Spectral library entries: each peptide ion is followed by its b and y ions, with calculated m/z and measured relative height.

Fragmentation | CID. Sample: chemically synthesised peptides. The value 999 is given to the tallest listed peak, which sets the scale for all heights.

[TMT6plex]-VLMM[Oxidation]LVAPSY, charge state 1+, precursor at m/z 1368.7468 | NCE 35
mz:442.323 int:20 <b2+>,
mz:573.363 int:40 <b3+>,
mz:720.399 int:70 <b4+>,
mz:833.483 int:170 <b5+>,
mz:927.431 int:10 <y8+>,
mz:932.551 int:460 <b6+>,
mz:1003.588 int:999 <b7+>,
mz:1040.516 int:40 <y9+>,
mz:1100.641 int:20 <b8+>,
mz:1187.673 int:170 <b9+>

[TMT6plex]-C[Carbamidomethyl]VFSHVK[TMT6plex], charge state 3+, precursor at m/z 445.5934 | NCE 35
mz:306.705 int:310 <y3++>,
mz:350.221 int:110 <y4++>,
mz:376.276 int:999 <y1+>,
mz:390.201 int:20 <b1+>,
mz:423.755 int:80 <y5++>,
mz:430.718 int:899 <b5++>,
mz:475.344 int:879 <y2+>,
mz:480.252 int:260 <b6++>,
mz:489.269 int:230 <b2+>,
mz:612.403 int:70 <y3+>,
mz:636.338 int:220 <b3+>,
mz:699.435 int:40 <y4+>,
mz:723.370 int:430 <b4+>,
mz:860.429 int:30 <b5+>

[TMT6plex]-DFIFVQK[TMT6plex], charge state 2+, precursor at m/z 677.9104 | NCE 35
mz:345.197 int:420 <b1+>,
mz:375.739 int:10 <y4++>,
mz:376.276 int:340 <y1+>,
mz:492.266 int:549 <b2+>,
mz:504.334 int:519 <y2+>,
mz:505.815 int:40 <y6++>,
mz:603.403 int:440 <y3+>,
mz:605.350 int:729 <b3+>,
mz:750.471 int:999 <y4+>,
mz:752.418 int:629 <b4+>,
mz:851.486 int:500 <b5+>,
mz:863.555 int:350 <y5+>,
mz:979.545 int:270 <b6+>,
mz:1010.624 int:460 <y6+>

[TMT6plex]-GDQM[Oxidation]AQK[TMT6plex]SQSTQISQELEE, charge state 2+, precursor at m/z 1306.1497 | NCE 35
mz:402.219 int:307 <b2+>,
mz:530.277 int:77 <b3+>,
mz:876.408 int:77 <b6+>,
mz:882.951 int:461 <b12++>,
mz:939.493 int:384 <b13++>,
mz:983.009 int:154 <b14++>,
mz:1047.038 int:307 <b15++>,
mz:1111.560 int:768 <b16++>,
mz:1168.102 int:384 <b17++>,
mz:1232.623 int:999 <b18++>,
mz:1233.666 int:230 <b7+>,
mz:1448.757 int:154 <b9+>,
mz:1735.891 int:154 <y13+>,
mz:1764.895 int:77 <b12+>,
mz:1877.979 int:77 <b13+>

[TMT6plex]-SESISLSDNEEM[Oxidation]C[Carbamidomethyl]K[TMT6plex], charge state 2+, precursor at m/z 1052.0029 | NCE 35
mz:376.276 int:333 <y1+>,
mz:446.245 int:666 <b2+>,
mz:533.277 int:999 <b3+>,
mz:536.306 int:333 <y2+>,
mz:646.361 int:999 <b4+>,
mz:733.393 int:999 <b5+>,
mz:829.384 int:333 <y12++>,
mz:846.477 int:999 <b6+>,
mz:933.509 int:666 <b7+>,
mz:1257.529 int:666 <y8+>,
mz:1291.621 int:666 <b10+>,
mz:1420.664 int:666 <b11+>,
mz:1457.645 int:666 <y10+>

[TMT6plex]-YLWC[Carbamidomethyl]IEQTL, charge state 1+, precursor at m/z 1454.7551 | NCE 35
mz:506.318 int:180 <b2+>,
mz:692.397 int:250 <b3+>,
mz:763.365 int:20 <y6+>,
mz:852.428 int:480 <b4+>,
mz:949.445 int:20 <y7+>,
mz:965.512 int:529 <b5+>,
mz:1094.554 int:869 <b6+>,
mz:1222.613 int:999 <b7+>,
mz:1323.661 int:799 <b8+>

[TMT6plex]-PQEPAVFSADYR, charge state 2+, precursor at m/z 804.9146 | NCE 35
mz:338.182 int:739 <y2+>,
mz:455.282 int:60 <b2+>,
mz:584.324 int:280 <b3+>,
mz:611.278 int:20 <y5+>,
mz:681.377 int:10 <b4+>,
mz:752.414 int:60 <b5+>,
mz:758.347 int:40 <y6+>,
mz:851.482 int:130 <b6+>,
mz:857.415 int:20 <y7+>,
mz:928.452 int:10 <y8+>,
mz:998.551 int:70 <b7+>,
mz:1025.505 int:280 <y9+>,
mz:1085.583 int:30 <b8+>,
mz:1154.548 int:40 <y10+>,
mz:1156.620 int:30 <b9+>,
mz:1271.647 int:999 <b10+>,
mz:1282.606 int:10 <y11+>,
mz:1434.710 int:40 <b11+>